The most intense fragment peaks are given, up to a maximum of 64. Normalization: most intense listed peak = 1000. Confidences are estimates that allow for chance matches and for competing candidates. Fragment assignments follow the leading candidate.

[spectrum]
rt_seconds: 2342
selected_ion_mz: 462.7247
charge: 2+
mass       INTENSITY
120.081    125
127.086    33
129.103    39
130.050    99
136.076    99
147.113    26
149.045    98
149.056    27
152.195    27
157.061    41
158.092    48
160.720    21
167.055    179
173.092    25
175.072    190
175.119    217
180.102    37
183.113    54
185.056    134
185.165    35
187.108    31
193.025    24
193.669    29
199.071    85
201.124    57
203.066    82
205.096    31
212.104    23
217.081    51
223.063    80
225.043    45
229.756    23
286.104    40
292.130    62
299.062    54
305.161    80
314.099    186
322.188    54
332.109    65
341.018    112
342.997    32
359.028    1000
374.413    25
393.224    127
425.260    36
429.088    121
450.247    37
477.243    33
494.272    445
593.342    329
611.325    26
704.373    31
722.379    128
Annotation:
175.12 → y1
322.19 → y2
393.22 → y3
494.27 → y4
593.34 → y5
722.38 → y6
203.07 → b2
332.11 → b3
158.09 → y1-NH3
305.16 → y2-NH3
477.24 → y4-NH3
704.37 → y6-H2O
185.06 → b2-H2O
314.10 → b3-H2O
175.07 → a2
173.09 → int TA
183.11 → int VT-H2O
199.07 → int SE-H2O
201.12 → int VT
217.08 → int SE
120.08 → F immonium
Sequences that fit:
1. DSEVTAFR | 0.99
Monoisotopic mass: 923.4349 Da
Precursor error: -0.0 ppm
Backbone bonds with an ion: 6 of 7
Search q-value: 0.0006
Precursor neutral mass: 923.435 Da
Order not fixed by the main ion series: D1-S2

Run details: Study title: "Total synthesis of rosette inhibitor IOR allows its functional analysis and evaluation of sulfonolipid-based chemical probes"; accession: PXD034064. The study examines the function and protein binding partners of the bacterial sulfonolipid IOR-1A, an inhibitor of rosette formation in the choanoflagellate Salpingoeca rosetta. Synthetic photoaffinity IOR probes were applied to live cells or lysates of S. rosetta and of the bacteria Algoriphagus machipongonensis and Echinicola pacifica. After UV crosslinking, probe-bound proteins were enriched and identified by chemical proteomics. Digestion was done with trypsin.